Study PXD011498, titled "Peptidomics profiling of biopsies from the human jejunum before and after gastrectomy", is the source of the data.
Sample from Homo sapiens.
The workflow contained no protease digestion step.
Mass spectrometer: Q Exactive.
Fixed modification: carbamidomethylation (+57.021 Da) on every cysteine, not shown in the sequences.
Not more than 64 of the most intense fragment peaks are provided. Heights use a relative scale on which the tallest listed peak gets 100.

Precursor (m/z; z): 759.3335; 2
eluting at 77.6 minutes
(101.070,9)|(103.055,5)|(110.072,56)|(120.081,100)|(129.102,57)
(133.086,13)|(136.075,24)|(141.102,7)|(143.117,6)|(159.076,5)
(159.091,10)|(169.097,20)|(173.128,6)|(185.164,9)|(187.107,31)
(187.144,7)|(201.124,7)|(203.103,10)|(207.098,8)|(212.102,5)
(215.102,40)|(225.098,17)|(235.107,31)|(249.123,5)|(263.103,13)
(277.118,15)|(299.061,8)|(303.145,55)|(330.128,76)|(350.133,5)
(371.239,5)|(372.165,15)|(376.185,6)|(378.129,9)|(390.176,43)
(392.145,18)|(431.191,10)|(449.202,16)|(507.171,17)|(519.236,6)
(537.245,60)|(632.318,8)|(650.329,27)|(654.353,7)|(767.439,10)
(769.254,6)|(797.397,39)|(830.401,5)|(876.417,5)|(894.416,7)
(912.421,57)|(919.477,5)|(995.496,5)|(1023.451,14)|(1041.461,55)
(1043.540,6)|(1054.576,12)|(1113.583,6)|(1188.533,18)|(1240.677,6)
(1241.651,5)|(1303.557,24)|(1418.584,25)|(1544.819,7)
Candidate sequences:
1) VDDFEDFIFSHF, probability 99%
PTMs: none
Chemical formula: C73H92N14O22
Calculated monoisotopic mass: 1516.6511 Da
Error: +0.9 ppm
Intensity explained: 72%
Bonds covered: 10 of 11
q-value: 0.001
Source protein: Pre-B-cell leukemia transcription factor-interacting protein 1 (PBXIP1, Q96AQ6)
Precursor neutral mass: 1516.652 Da
Annotation:
- H immonium, 110.072
- F immonium, 120.081
- a2, 187.107
- b2, 215.102
- internal-SH, 225.098
- internal-FS, 235.107
- internal-FE-CO, 249.123
- internal-DF, 263.103
- internal-FE, 277.118
- y2, 303.145
- b3, 330.128
- y3-H2O, 372.165
- internal-DFI, 376.185
- internal-DDF, 378.129
- y3, 390.176
- internal-DFE, 392.145
- internal-DDFE, 507.171
- y4-H2O, 519.236
- y4, 537.245
- y5-H2O, 632.318
- y5, 650.329
- y6, 797.397
- y7-H2O, 894.416
- y7, 912.421
- y8-H2O, 1023.451
- y8, 1041.461
- y9, 1188.533
- y10, 1303.557
- y11, 1418.584